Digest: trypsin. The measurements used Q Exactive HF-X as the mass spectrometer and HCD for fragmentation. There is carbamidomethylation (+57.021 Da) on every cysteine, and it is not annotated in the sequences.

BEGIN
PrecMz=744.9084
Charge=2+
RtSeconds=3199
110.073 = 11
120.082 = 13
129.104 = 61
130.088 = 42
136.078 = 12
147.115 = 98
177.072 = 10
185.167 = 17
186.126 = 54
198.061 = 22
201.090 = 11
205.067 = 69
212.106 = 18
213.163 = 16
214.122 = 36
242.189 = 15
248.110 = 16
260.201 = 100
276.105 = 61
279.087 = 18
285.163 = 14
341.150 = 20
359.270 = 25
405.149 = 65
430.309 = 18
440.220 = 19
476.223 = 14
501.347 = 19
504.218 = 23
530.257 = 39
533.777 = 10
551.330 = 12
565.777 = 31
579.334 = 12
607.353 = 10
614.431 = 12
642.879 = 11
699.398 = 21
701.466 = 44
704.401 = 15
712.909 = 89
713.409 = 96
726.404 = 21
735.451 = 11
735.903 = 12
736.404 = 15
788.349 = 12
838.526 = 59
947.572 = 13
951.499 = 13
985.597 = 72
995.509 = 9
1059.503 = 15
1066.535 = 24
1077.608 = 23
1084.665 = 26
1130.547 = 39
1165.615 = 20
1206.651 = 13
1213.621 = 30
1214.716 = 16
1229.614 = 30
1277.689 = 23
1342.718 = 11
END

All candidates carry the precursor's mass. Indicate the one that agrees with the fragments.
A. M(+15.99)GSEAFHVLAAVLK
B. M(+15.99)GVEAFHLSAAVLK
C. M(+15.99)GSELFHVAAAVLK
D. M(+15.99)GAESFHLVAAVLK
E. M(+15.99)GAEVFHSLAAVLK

Pick E, M(+15.99)GAEVFHSLAAVLK. Tally of matched b and y ions: 13 for A, 17 for B, 12 for C, 16 for D and 22 for E.

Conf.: 0.99
Annotation: H immonium 110.073, F immonium 120.082, y1-H2O 129.104, y1-NH3 130.088, y1 147.115, a2 177.072, internal VL-CO 185.167, internal AE 201.090, b2 205.067, b3-CH4SO 212.106, internal VL 213.163, y2-H2O 242.189, a3 248.110, y2 260.201, b3 276.105, b4-CH4SO 341.150, y3 359.270, b4 405.149, y4 430.309, b5-CH4SO 440.220, a5 476.223, y5 501.347, b5 504.218, b10^2 530.257, b11^2 565.777, y11^2 607.353, y6 614.431, y12^2 642.879, y7 701.466, precursor-CH4SO^2 712.909, precursor-CH4SO^2+i 713.409, precursor-H2O^2 735.903, precursor-H2O^2+i 736.404, b7 788.349, y8 838.526, y9 985.597, b10-CH4SO 995.509, b10 1059.503, y10 1084.665, b11 1130.547, b12-CH4SO 1165.615, b12 1229.614